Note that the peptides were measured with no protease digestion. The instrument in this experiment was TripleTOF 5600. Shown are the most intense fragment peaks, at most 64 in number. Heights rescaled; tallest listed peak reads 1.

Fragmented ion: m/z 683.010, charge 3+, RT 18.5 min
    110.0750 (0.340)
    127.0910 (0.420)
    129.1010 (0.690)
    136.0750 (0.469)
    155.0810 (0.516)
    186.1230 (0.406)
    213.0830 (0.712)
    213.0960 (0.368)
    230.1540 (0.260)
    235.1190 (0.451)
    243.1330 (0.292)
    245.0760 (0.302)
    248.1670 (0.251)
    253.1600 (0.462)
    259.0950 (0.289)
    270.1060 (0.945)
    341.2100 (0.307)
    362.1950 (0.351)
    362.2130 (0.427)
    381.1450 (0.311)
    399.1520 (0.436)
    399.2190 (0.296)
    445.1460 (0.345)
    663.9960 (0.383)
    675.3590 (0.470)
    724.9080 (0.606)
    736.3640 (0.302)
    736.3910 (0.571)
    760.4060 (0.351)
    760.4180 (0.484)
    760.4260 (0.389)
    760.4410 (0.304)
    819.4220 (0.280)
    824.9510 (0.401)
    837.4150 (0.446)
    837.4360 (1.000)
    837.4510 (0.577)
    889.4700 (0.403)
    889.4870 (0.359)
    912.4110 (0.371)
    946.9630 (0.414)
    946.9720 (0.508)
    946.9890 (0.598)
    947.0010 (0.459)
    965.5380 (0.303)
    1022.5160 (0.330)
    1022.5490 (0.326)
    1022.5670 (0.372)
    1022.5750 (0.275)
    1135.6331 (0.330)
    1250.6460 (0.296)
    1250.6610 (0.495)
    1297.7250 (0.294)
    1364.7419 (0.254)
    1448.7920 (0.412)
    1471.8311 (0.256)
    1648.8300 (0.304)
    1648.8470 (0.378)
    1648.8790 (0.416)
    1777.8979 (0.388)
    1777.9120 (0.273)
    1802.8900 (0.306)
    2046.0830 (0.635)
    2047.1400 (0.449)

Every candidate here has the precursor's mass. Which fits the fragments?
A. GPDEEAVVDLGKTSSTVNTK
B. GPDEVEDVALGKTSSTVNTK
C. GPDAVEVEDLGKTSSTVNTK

The answer is A. b and y ions that find a matching peak: 19 for A, 14 for B and 12 for C.

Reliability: high, 99%
Peak labels: y1-H2O 129.1010 | b2 155.0810 | y2-H2O 230.1540 | b3 270.1060 | b4-H2O 381.1450 | b4 399.1520 | y13++ 675.3590 | y14++ 724.9080 | y7 736.3910 | y15++ 760.4180 | y8-H2O 819.4220 | y16++ 824.9510 | y8 837.4360 | y17++ 889.4700 | b9 912.4110 | y18++ 946.9720 | y9 965.5380 | y10 1022.5490 | y11 1135.6331 | y12 1250.6610 | y14 1448.7920 | y16 1648.8790 | y17 1777.9120